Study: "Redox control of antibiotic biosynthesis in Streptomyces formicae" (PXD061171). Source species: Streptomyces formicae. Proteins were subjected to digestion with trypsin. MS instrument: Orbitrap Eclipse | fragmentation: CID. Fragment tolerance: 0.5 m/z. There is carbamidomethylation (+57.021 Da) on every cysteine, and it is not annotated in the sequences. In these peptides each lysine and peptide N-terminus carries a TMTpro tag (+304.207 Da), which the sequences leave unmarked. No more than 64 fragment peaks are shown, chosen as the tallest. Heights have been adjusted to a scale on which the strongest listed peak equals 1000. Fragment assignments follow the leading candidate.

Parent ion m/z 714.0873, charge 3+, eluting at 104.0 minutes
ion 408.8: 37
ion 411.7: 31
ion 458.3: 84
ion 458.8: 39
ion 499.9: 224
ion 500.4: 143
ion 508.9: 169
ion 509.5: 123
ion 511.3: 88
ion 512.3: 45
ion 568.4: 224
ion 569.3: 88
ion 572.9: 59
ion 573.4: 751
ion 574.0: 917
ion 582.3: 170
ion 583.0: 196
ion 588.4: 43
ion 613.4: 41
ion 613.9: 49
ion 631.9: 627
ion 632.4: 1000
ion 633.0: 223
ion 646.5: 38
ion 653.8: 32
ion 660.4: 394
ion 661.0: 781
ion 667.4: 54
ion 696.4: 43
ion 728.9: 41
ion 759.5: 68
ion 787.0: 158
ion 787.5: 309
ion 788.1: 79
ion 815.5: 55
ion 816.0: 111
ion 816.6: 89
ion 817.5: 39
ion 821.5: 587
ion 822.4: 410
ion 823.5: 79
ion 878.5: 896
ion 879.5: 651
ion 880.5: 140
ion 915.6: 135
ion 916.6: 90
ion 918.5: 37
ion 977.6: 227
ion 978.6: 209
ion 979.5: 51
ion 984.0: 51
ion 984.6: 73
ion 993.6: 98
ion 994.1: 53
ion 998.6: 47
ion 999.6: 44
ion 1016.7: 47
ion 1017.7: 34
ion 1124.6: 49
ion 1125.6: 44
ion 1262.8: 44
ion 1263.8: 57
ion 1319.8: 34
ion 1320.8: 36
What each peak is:
511.3: y4
568.4: y5 +G
667.4: y6 +V
821.5: y8 +PG
878.5: y9 +G
977.6: y10 +V
1124.6: y11 +F
613.4: y12(2+) +T
646.5: b3 +EVL
759.5: b4 +L
816.6: b5 +G
915.6: b6 +V
458.3: b6(2+)
1016.7: b7 +T
508.9: b7(2+)
1262.8: b9 +FV
631.9: b9(2+)
1319.8: b10 +G
660.4: b10(2+)
787.0: b13(2+) +PGV
815.5: b14(2+) +G
998.6: b7-H2O
569.3: y5+i
817.5: b5+i
879.5: y9+i
916.6: b6+i
1017.7: b7+i
1125.6: y11+i
Candidates, best first:
- EVLLGVTFVGPGVGELIH (confidence 0.90)
Formula: C94[13C]7H163N21[15N]2O27; Calculated mass: 2139.2264 Da; Precursor error: +6.4 ppm; Share of listed intensity explained: 43%; Bonds covered: 11 of 17; From protein: PF00070 family, FAD-dependent NAD(P)-disulfide oxidoreductase (KY5_7475, A0A291QM00); Precursor neutral mass: 2139.240 Da